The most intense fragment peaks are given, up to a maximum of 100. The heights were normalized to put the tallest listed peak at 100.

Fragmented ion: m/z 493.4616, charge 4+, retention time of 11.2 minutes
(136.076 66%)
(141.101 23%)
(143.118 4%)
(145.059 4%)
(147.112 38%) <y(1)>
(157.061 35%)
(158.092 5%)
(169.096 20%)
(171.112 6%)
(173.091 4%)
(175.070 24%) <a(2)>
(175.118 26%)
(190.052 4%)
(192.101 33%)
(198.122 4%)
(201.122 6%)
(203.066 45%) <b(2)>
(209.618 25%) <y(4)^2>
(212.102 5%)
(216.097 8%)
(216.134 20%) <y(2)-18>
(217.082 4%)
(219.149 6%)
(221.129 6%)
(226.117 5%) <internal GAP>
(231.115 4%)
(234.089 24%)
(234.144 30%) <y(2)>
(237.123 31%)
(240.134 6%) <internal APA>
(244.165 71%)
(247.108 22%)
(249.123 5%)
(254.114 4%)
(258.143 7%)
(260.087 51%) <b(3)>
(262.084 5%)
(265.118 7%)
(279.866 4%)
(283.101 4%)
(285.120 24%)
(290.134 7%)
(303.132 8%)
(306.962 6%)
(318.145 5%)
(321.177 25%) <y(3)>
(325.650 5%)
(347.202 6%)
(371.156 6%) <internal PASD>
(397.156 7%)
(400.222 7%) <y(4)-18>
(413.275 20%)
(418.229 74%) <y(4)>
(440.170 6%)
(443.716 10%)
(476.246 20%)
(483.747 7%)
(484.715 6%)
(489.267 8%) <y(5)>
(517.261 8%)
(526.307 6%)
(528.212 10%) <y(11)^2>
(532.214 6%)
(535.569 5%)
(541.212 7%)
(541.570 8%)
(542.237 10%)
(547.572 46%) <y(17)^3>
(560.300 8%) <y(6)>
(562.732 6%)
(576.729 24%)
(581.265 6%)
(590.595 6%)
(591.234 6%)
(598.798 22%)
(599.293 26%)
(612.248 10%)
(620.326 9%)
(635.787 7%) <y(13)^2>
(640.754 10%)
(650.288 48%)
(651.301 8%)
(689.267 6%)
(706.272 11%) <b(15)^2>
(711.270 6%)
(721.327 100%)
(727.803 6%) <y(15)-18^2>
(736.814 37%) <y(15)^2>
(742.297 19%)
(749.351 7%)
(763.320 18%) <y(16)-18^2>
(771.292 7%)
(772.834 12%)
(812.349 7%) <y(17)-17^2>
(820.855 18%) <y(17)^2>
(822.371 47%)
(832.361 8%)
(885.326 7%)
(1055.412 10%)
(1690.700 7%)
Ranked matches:
  SDGAPASDSKPGSSEAAPSSK plus a calcium ion in place of two protons (+37.947 Da), site not determined	0.90
Taxon: Homo sapiens

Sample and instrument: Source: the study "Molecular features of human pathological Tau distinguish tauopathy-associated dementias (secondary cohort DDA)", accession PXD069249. Derived from Homo sapiens. Conditions of this sample: material: brain tissue, Brodmann area 39; extract: sarkosyl-insoluble fraction; clinical group: progressive supranuclear palsy. Enzyme: trypsin. Spectra were acquired by HCD fragmentation; the instrument was Q Exactive HF.